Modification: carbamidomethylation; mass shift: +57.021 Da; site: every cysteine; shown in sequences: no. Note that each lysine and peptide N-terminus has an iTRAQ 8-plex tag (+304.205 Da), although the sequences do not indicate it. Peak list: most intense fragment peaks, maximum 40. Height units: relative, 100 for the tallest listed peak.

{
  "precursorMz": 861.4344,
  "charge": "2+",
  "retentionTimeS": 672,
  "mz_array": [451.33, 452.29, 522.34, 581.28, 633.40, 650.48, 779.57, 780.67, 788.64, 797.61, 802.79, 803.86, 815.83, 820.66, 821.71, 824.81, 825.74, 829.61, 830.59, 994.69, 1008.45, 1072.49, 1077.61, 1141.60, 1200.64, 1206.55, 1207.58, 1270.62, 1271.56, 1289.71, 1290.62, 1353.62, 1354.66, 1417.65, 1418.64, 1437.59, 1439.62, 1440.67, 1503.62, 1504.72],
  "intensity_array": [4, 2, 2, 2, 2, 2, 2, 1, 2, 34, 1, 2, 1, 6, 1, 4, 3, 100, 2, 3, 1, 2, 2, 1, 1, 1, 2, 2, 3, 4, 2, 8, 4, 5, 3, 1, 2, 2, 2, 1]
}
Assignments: y1 at 451.33; b1 at 452.29; y2 at 522.34; b2 at 581.28; y3 at 650.48; y7 at 994.69; b7 at 1072.49; b9 at 1271.56
What it could be:
1. M[Oxidation]EM[Oxidation]GSAEQAK (fairly confident, 90%)
Mods: oxidation on M1 and oxidation on M3
Chemical formula: C56[13C]14H120N18[15N]2O25S2
Calculated monoisotopic mass: 1720.8585 Da
Precursor mass error: -2.5 ppm
Matched intensity: 9%
Measured neutral mass: 1720.854 Da

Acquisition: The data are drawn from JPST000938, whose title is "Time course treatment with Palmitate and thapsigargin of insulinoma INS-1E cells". Biological source: Rattus rattus. Sample conditions: material: INS-1E insulinoma cells; strain: INS-1E. The protease used was trypsin. Data were collected with CID fragmentation on LTQ Orbitrap Velos. Fragment masses are of low resolution, good to about 0.5 m/z.